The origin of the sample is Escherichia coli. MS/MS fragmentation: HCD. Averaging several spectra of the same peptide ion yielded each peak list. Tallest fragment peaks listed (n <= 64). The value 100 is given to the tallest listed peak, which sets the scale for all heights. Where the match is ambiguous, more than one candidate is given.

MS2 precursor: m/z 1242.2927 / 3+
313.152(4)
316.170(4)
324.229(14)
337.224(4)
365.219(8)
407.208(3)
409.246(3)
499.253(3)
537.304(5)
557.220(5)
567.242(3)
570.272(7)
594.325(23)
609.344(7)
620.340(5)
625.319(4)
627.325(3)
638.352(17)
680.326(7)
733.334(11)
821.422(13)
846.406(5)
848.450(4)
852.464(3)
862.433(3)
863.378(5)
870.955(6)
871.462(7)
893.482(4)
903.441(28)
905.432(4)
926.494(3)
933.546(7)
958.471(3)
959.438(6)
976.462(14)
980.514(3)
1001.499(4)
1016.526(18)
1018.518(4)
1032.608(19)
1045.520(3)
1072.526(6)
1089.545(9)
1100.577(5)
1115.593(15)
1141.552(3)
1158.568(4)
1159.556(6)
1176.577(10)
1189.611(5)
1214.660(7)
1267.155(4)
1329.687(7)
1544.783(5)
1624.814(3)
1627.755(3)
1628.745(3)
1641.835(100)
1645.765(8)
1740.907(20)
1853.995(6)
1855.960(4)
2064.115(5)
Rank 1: ALMMSTNNILSPAN(+0.98)GEP(+15.99)IIVPSQDVVLGLYYMTR (tentative); else ALMMSTNNILSP(+15.99)AN(+0.98)GEPIIVPSQDVVLGLYYMTR (speculative)
The peaks do not settle the modification site.
From protein: DNA-directed RNA polymerase subunit beta' (rpoC, P0A8T7) | Residues: 482-515
Peak labels (first sequence): internal PSQ = 313.152; b(3) = 316.170; y(3) = 407.208; y(4) = 570.272; y(5) = 733.334; y(14)^2+ = 821.422; b(8) = 863.378; y(15)^2+ = 870.955; y(15)^2+ M+1 = 871.462; y(7) = 903.441; b(9)-NH3 = 959.438; b(9) = 976.462; y(8) = 1016.526; b(10)-NH3 = 1072.526; b(10) = 1089.545; y(9) = 1115.593; b(11)-H2O = 1158.568; b(11)-NH3 = 1159.556; b(11) = 1176.577; y(10) = 1214.660; y(11) = 1329.687; y(13) = 1544.783; y(14)-NH3 = 1624.814; b(16)-H2O = 1627.755; b(16)-NH3 = 1628.745; y(14) = 1641.835; b(16) = 1645.765; y(15) = 1740.907; y(16) = 1853.995